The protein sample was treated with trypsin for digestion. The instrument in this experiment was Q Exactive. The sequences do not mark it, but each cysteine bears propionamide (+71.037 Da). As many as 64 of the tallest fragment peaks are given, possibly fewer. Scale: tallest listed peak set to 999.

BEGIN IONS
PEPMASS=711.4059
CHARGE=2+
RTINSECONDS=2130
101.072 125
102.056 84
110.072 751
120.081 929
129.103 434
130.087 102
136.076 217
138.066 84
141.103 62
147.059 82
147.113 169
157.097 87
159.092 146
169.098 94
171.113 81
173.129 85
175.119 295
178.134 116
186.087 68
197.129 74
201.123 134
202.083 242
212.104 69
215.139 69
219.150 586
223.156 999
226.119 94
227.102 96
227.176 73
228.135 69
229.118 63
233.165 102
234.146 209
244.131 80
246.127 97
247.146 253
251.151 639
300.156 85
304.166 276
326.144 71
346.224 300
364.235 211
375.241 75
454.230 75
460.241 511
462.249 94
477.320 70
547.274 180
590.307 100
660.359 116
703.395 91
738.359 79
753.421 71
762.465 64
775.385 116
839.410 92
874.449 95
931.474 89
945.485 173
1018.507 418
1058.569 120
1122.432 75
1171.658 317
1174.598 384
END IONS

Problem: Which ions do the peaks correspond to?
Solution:
mz,ion
147.113,y1
234.146,y2
460.241,y4
547.274,y5
660.359,y6
775.385,y7
874.449,y8
945.485,y9
1058.569,y10
1171.658,y11
251.151,b2
364.235,b3
477.320,b4
129.103,y1-H2O
130.087,y1-NH3
346.224,b3-H2O
223.156,a2
171.113,int(AV)
173.129,int(LS-CO)
201.123,int(LS)
227.102,int(PE)
227.176,int(IL)
229.118,int(DL)
102.056,E immonium
110.072,H immonium

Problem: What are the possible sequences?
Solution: HILIAVDLSPESK (0.99)
Probable second peptide in the scan: FVGVSNNLQTWR [z=2] - y1 175.119, b2 247.146, b3 304.166, y3 462.249, y4 590.307, y5 703.395, y7 931.474, y8 1018.507, y10 1174.598